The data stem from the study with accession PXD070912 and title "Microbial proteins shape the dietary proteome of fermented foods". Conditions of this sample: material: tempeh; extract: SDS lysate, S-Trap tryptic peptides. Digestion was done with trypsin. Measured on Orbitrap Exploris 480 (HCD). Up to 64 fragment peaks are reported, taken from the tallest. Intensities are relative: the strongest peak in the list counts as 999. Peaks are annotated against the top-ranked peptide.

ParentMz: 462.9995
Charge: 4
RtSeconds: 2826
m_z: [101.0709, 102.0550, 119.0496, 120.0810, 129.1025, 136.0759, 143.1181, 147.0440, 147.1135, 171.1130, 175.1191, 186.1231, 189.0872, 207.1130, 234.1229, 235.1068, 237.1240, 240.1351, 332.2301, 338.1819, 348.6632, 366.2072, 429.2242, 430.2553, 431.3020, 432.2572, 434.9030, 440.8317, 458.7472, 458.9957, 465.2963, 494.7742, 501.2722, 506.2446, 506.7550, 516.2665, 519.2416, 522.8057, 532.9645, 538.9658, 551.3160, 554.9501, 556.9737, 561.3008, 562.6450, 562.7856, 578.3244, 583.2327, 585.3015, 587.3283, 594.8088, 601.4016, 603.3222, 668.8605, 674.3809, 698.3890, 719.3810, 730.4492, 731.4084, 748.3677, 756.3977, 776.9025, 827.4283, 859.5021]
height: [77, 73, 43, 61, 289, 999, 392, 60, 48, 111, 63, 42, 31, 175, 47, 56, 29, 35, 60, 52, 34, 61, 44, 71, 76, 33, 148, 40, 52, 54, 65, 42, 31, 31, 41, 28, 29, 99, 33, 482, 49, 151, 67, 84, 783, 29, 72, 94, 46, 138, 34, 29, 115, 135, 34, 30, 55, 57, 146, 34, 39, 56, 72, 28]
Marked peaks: y(1) +R = 175.12 | y(3) +KE = 432.26 | y(4) +E = 561.30 | y(5) +I = 674.38 | y(6) +G = 731.41 | y(6)++ = 366.21 | y(7) +K = 859.50 | y(7)++ = 430.26 | y(8)++ +E = 494.77 | y(9)++ +I = 551.32 | y(12)+++ +RED = 501.27 | y(13)+++ +I = 538.97 | y(14)+++ +A = 562.65 | b(2) +YA = 235.11 | b(6) = 748.37 | a(2) = 207.11 | p-NH3++++ = 458.75 | int(GI-CO) = 143.12 | int(GI) = 171.11 | int(KG) = 186.12 | imm(E) = 102.06 | imm(Y) = 136.08 | p-NH3++++ isotope = 459.00
Candidates: {"YAIREDIEKGIEKER": "almost certain, 99%"}
Modifications: none
Molecular formula: C80H133N23O27
Bond coverage: 11 of 14
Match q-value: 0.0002
Precursor neutral mass: 1847.969 Da
Order not shown by the fragments: R4-D6, K13-E14